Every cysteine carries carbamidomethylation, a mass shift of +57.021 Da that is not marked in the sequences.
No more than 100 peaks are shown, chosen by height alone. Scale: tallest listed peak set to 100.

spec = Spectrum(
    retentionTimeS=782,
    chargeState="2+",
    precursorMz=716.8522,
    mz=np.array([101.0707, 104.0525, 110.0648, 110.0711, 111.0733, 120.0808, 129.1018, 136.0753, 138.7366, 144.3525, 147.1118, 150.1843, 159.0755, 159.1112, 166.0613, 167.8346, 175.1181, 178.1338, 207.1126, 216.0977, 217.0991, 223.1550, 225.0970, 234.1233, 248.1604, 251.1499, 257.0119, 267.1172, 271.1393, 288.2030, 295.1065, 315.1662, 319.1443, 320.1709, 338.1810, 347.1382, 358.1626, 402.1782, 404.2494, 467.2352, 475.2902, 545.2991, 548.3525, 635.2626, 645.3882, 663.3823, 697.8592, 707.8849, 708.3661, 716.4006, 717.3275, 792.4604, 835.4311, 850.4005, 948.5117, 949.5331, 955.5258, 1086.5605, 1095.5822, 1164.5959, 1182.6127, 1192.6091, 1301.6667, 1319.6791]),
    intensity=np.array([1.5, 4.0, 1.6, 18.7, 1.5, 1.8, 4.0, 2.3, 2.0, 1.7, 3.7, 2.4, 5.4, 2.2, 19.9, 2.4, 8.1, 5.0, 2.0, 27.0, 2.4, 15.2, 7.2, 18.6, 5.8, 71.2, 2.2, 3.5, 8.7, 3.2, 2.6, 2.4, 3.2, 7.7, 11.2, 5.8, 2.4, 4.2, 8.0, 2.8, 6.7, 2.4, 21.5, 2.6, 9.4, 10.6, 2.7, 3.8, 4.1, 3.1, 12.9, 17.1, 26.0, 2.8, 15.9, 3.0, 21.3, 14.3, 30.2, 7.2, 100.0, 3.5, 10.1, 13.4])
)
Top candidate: TGGMMYFGLAGVTK
Estimated confidence: 99%
Mods: none
Elemental formula: C64H101N15O18S2
Calculated monoisotopic mass: 1431.6890 Da
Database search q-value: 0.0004
Observed mass: 1431.690 Da
Residues the ladder does not order: T1-G2, G8-L9, G11-V12
Fragment ions: 104.0525 -> Imm-M; 120.0808 -> Imm-F; 129.1018 -> y1-H2O; 136.0753 -> Imm-Y; 147.1118 -> y1; 159.0755 -> b2; 216.0977 -> b3; 217.0991 -> b3 isotope; 248.1604 -> y2; 319.1443 -> a4; 347.1382 -> b4; 404.2494 -> y4; 475.2902 -> y5; 645.3882 -> y7; 792.4604 -> y8; 955.5258 -> y9; 1086.5605 -> y10

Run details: The protease used was trypsin. The instrument used was Orbitrap Fusion Lumos.